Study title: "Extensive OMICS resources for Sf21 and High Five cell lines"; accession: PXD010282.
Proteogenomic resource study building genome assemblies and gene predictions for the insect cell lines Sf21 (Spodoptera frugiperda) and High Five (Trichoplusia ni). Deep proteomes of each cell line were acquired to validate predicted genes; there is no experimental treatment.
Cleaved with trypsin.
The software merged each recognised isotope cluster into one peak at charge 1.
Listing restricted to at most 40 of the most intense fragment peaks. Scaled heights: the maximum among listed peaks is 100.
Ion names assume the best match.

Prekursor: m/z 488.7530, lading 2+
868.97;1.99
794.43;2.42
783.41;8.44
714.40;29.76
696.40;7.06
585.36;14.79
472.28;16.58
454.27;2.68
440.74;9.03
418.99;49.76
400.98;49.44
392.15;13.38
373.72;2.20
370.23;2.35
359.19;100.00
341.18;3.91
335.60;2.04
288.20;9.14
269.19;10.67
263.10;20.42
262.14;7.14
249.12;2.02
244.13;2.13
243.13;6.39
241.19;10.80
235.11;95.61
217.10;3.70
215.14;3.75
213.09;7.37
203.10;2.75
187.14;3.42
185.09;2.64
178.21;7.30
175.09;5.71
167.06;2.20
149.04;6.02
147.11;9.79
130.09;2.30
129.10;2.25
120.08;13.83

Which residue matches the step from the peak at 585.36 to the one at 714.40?
The gap comes to 129.04. The residue that fits is glutamate (E), residue mass 129.04.

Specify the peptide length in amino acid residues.
8 amino acid residues.

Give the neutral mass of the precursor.
Applying (m/z − 1.00728) × 2 yields 975.491 Da.

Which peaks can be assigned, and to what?
imm. F at 120.08 | y1-H2O at 129.10 | y1-NH3 at 130.09 | y1 at 147.11 | int(PD-CO) at 185.09 | int(PD) at 213.09 | int(EL-CO) at 215.14 | a2 at 235.11 | int(EL) at 243.13 | y2-H2O at 244.13 | y2 at 262.14 | b2 at 263.10 | y3-H2O at 341.18 | y3 at 359.19 | b3 at 392.15 | y4-H2O at 454.27 | y4 at 472.28 | y5 at 585.36 | y6-H2O at 696.40 | y6 at 714.40

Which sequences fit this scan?
DFELLPDK (firm)